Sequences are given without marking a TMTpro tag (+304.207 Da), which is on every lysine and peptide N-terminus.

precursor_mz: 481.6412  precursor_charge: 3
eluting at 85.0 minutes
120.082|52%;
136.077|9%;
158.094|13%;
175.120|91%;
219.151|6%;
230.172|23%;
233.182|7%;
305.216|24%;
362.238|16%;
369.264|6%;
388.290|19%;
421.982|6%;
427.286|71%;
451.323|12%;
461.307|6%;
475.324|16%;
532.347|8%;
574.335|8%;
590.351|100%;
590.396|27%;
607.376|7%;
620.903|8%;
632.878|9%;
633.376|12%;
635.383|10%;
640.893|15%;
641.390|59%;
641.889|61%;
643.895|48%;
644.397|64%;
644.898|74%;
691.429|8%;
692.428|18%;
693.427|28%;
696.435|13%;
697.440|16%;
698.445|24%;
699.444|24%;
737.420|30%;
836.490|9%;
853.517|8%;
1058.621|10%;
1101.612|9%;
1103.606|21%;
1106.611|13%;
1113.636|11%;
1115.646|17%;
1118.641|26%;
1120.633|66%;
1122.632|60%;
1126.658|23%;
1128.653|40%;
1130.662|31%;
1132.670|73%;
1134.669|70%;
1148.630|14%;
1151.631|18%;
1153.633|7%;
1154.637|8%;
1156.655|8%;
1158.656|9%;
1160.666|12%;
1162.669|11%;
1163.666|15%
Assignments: y1 175.120, y4(2+) 427.286, b1 362.238, b2 475.324, b3 590.351, b4 737.420, b5 836.490, y1-17 158.094, y2-17 590.396, Imm-F 120.082, cleaved tag 305.216
Ranking: {"GIDFVKR": 0.99}
Mods: only the fixed ones
Formula: C54[13C]14H113N13[15N]4O16
Precursor mass error: +8.0 ppm
Matched intensity: 27%
Observed mass: 1441.902 Da

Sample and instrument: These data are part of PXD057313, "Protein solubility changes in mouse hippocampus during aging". The sample analysed here came from Mus musculus. Experimental condition: run type: fraction series; material: hippocampus; fraction: 15. Protein cleavage by trypsin. Mass spectrometer: Orbitrap Exploris 480. Fragmentation method: HCD.